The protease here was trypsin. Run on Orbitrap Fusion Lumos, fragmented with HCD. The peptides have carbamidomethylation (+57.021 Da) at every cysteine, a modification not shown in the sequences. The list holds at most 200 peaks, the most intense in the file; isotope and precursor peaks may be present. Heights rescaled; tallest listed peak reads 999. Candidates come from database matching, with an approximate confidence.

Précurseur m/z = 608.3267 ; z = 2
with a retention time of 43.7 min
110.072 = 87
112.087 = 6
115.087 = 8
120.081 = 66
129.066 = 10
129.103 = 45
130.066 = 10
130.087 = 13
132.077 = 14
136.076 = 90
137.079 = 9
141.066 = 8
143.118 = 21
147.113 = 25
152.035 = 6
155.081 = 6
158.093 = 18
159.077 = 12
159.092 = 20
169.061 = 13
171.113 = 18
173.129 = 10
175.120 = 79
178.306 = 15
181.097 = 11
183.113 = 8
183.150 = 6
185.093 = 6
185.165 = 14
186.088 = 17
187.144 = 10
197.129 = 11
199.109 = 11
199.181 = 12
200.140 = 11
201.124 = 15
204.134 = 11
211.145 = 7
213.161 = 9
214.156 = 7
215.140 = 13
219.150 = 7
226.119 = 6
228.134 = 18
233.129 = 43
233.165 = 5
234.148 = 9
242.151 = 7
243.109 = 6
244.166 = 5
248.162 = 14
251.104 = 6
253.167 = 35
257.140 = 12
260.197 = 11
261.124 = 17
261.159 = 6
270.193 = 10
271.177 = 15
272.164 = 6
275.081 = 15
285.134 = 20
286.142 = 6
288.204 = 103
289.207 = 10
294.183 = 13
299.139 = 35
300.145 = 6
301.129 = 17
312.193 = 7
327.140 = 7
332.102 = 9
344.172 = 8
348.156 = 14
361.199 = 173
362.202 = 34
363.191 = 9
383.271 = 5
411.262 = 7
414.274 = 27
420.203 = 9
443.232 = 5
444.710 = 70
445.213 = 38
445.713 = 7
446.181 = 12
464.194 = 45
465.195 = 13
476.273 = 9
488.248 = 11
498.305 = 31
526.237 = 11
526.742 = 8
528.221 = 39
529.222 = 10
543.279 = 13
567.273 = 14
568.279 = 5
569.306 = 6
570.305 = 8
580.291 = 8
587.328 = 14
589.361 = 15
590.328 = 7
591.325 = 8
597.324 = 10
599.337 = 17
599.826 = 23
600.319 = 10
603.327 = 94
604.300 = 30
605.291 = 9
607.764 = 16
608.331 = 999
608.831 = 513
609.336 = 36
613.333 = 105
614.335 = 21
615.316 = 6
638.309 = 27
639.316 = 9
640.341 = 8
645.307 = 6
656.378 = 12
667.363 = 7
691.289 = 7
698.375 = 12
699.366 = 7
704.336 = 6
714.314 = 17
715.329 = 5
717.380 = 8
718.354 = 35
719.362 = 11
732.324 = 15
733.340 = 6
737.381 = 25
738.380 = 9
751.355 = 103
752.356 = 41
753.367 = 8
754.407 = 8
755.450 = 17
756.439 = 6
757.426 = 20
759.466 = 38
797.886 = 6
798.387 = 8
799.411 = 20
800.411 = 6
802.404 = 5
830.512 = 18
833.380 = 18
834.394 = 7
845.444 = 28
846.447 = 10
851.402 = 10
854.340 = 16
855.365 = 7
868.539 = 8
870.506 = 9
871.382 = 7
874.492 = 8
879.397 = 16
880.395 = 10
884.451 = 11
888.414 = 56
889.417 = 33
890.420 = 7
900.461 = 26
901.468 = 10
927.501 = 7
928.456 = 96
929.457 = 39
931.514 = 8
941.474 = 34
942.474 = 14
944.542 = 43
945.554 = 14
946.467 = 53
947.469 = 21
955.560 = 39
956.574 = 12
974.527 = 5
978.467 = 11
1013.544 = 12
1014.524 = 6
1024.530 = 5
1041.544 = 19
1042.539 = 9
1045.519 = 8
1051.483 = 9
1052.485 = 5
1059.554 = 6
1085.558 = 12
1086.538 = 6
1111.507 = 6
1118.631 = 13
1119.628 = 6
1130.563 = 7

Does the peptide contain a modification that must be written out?
No.

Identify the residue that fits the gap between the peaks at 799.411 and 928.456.
Difference 129.045, in line with glutamate (E) (residue mass 129.043).

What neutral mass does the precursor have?
Taking the proton mass 1.00728 off the m/z and then multiplying by 2 gives 1214.639 Da.

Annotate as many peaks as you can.
mz,ion
112.087,imm. R-NH3
158.093,y1-NH3
159.092,imm. W
175.120,y1
253.167,b2-NH3
270.193,b2
271.177,y2-NH3
288.204,y2
289.207,y2 isotope
498.305,b4
543.279,y8-NH3²⁺
603.327,y4
608.331,p²⁺
608.831,p²⁺ isotope
609.336,p²⁺ 2nd isotope
613.333,b5
614.335,b5 isotope
718.354,y5
719.362,y5 isotope
799.411,b6
800.411,b6 isotope
833.380,y6
900.461,a7
901.468,a7 isotope
928.456,b7
929.457,b7 isotope
946.467,y7
947.469,y7 isotope
1013.544,a8
1041.544,b8
1042.539,b8 isotope

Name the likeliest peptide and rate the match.
  LRLDDWELR | confident

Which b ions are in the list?
b2, b4, b5, b6, b7 and b8.

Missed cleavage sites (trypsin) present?
1, located after R2.

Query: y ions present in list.
y1, y2, y4, y5, y6 and y7.